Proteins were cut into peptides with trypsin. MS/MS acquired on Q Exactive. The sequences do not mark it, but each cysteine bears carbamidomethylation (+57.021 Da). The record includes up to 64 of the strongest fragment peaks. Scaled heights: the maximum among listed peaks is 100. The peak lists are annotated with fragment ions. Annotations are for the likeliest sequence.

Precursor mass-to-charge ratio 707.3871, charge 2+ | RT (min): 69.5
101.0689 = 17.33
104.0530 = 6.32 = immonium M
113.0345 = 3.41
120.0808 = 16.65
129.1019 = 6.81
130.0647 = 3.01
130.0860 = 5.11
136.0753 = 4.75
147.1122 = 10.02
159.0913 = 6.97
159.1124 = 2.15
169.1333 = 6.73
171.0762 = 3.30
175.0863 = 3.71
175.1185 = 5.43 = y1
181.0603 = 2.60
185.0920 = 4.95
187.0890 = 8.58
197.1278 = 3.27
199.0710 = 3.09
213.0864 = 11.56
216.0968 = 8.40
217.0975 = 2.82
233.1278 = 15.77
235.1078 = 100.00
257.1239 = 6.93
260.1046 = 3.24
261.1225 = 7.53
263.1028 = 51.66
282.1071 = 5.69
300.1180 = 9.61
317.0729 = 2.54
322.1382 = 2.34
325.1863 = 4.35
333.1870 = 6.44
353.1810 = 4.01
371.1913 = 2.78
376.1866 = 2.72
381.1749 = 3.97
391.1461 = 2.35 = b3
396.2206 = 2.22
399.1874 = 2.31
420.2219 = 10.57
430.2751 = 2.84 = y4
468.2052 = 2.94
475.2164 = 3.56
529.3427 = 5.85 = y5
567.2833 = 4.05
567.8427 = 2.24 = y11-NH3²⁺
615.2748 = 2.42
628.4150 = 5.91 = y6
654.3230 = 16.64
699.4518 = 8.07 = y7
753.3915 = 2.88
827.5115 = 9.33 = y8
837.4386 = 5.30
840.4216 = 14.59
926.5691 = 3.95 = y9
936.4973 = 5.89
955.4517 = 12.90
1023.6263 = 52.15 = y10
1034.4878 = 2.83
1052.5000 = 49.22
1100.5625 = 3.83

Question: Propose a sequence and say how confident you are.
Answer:
* MMQPVQAVVAALR | 99%

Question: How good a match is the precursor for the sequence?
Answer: Calculated m/z 707.3889 implies an error of -2.5 ppm.

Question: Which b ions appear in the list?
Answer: b3.

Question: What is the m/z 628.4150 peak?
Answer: m/z 628.4150 is y6: the last 6 residues (VVAALR), charge 1+.